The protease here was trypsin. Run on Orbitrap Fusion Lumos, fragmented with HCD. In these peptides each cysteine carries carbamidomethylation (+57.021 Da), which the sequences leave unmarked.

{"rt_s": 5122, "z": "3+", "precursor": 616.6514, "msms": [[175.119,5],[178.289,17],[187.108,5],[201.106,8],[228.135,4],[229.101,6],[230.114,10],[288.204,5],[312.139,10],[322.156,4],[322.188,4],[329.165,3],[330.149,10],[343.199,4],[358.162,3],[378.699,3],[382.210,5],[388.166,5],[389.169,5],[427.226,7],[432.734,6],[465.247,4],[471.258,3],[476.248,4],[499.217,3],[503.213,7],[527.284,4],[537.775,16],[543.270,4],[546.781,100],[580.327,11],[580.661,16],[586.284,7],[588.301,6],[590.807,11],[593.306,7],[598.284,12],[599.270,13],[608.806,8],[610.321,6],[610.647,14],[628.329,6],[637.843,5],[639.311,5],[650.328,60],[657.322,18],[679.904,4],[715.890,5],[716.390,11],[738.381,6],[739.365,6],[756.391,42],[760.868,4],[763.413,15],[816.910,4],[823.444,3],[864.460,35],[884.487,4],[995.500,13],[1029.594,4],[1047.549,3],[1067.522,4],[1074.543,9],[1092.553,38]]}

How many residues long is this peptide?
Residues: 16.

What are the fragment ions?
[(175.12, "y1 +R"), (322.19, "y2 +F"), (465.25, "y3 +E[Methyl]"), (593.31, "y4 +Q"), (650.33, "y5 +G"), (763.41, "y6 +L"), (382.21, "y6^2+"), (864.46, "y7 +T"), (432.73, "y7^2+"), (995.50, "y8 +M"), (1092.55, "y9 +P"), (546.78, "y9^2+"), (230.11, "b2 +TQ"), (343.20, "b3 +L"), (471.26, "b4 +Q"), (586.28, "b5 +D"), (657.32, "b6 +A"), (756.39, "b7 +V"), (1074.54, "y9-H2O"), (537.78, "y9-H2O^2+"), (639.31, "b6-H2O"), (738.38, "b7-H2O"), (739.37, "b7-NH3"), (1067.52, "b10-H2O"), (610.65, "parent-H2O^3+"), (201.11, "internal PM-CO"), (229.10, "internal PM"), (312.14, "internal PMT-H2O"), (330.15, "internal PMT")]

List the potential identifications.
#1 TQLQDAVPMTLGQE[Methyl]FR (90%)

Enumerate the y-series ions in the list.
y1, y2, y3, y4, y5, y6, y7, y8 and y9.

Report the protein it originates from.
Aspartate ammonia-lyase (aspA, Q8XDS0), residues 190 to 205.

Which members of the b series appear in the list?
b2, b3, b4, b5, b6 and b7.

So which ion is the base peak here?
What appears at m/z 546.781 is y9^2+, namely the last 9 residues (PMTLGQEFR), charge 2+.